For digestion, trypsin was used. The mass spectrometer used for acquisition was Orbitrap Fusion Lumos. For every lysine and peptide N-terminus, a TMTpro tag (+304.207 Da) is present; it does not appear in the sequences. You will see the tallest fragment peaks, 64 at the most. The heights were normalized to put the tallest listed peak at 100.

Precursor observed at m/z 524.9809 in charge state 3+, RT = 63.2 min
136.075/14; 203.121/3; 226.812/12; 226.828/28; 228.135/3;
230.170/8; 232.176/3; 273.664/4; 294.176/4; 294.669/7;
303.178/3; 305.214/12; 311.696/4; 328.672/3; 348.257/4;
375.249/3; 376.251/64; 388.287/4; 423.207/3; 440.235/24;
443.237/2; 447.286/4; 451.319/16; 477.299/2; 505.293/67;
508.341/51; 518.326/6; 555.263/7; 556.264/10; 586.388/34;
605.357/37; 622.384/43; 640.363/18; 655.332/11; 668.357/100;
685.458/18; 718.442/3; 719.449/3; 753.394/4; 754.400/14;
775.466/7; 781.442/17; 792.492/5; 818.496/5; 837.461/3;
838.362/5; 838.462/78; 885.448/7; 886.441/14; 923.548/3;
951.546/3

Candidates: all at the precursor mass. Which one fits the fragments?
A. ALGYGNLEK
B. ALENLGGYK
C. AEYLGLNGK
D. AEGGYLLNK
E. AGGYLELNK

Candidate C.

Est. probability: 99%
Ion assignments: y1 451.319, y2 508.341, y3 622.384, y3 2+ 311.696, y5 792.492, b1 376.251, b2 505.293, b3 668.357, b4 781.442, b5 838.462, b6 951.546, y3-NH3 605.357, y3-NH3 2+ 303.178, y4-NH3 718.442, y5-NH3 775.466, a1 348.257, a2 477.299, a3 640.363, a6 923.548, LN internal 228.135, imm(Y) 136.075, intact tag 305.214
Looks chimeric with: APLVMVVDHQR (3+, m/z 523.64): y3 440.235, y4 555.263, b3 586.388, b4 685.458, y6 753.394